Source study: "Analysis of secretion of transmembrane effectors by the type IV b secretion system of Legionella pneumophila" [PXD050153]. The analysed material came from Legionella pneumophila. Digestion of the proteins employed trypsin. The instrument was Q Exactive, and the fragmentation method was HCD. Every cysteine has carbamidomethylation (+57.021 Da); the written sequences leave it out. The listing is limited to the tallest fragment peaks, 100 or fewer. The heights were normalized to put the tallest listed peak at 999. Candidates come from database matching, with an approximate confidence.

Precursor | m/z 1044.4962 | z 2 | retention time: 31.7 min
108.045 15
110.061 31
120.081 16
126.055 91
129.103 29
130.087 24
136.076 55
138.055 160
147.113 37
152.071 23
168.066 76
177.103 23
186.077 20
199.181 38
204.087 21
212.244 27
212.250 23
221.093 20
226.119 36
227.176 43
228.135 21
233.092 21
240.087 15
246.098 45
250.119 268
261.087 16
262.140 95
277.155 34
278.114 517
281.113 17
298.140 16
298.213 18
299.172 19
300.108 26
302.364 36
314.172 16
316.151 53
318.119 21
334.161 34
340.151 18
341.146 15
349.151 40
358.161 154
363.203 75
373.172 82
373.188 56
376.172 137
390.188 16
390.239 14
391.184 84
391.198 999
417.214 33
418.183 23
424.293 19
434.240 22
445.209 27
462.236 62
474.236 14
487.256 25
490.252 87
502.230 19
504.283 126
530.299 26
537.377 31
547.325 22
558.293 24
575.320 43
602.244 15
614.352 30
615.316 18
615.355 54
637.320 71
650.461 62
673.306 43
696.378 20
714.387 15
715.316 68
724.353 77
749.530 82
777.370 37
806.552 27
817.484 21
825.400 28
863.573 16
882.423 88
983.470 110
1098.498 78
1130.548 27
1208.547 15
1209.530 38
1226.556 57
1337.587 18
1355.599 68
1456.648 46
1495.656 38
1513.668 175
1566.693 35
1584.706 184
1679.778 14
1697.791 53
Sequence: NYLIAGTEQDTGTSFVEDK (99%)
Formula: C90H138N22O35 | Monoisotopic mass: 2086.9695 Da | Explained intensity: 66% | Bonds covered: 17 of 18 | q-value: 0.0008 | Precursor neutral mass: 2086.978 Da | Order not fixed by the main ion series: N1-Y2
What each peak is: [(147.113, "y1"), (262.140, "y2"), (391.184, "y3"), (490.252, "y4"), (637.320, "y5"), (724.353, "y6"), (825.400, "y7"), (882.423, "y8"), (983.470, "y9"), (1098.498, "y10"), (1226.556, "y11"), (1355.599, "y12"), (1456.648, "y13"), (1513.668, "y14"), (1584.706, "y15"), (278.114, "b2"), (391.198, "b3"), (504.283, "b4"), (575.320, "b5"), (1697.791, "b16"), (129.103, "y1-H2O"), (130.087, "y1-NH3"), (373.172, "y3-H2O"), (1208.547, "y11-H2O"), (1209.530, "y11-NH3"), (1337.587, "y12-H2O"), (1495.656, "y14-H2O"), (1566.693, "y15-H2O"), (261.087, "b2-NH3"), (373.188, "b3-H2O"), (487.256, "b4-NH3"), (558.293, "b5-NH3"), (615.316, "b6-NH3"), (250.119, "a2"), (363.203, "a3"), (547.325, "a5"), (199.181, "int LI-CO"), (227.176, "int LI"), (277.155, "int YL"), (298.213, "int LIA"), (390.239, "int YLI"), (120.081, "F immonium"), (136.076, "Y immonium")]